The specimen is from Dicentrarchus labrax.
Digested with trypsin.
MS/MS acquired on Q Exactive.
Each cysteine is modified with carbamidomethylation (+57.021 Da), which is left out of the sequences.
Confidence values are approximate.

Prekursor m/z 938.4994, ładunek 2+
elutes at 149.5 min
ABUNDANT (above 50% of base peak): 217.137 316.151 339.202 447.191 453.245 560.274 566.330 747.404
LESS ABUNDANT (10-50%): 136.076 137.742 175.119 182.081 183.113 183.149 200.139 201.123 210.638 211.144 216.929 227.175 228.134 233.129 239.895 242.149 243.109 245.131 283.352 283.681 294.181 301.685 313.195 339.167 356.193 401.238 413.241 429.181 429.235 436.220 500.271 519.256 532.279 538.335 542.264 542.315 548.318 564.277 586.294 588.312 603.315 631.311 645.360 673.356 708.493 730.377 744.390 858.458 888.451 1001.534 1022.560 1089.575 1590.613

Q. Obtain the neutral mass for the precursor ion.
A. 1874.984 Da, which is the difference m/z − 1.00728 multiplied by 2.

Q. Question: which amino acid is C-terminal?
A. Tyrosine (Y).

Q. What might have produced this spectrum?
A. MISDLIASGIQPLQNLY
Probability correct: 99%

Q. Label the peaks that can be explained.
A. {"136.076": "Y immonium", "182.081": "y1", "217.137": "a2", "245.131": "b2", "316.151": "internal ISD", "339.202": "internal IQP", "356.193": "internal LQN", "413.241": "internal DLIA", "429.181": "b4-H2O", "429.235": "internal ISDL", "447.191": "b4", "453.245": "internal PLQN", "519.256": "y4-H2O", "532.279": "a5", "542.264": "b5-H2O", "560.274": "b5", "566.330": "internal PLQNL", "645.360": "a6", "673.356": "b6", "730.377": "y6-NH3", "744.390": "b7", "747.404": "y6", "888.451": "b9", "1001.534": "b10"}

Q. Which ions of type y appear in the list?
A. y1 and y6.

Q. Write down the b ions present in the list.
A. b2, b4, b5, b6, b7, b9 and b10.

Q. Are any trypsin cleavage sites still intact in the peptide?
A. The peptide contains none.

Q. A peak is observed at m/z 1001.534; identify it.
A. It is b10 at m/z 1001.534: the first 10 residues (MISDLIASGI), charge 1+.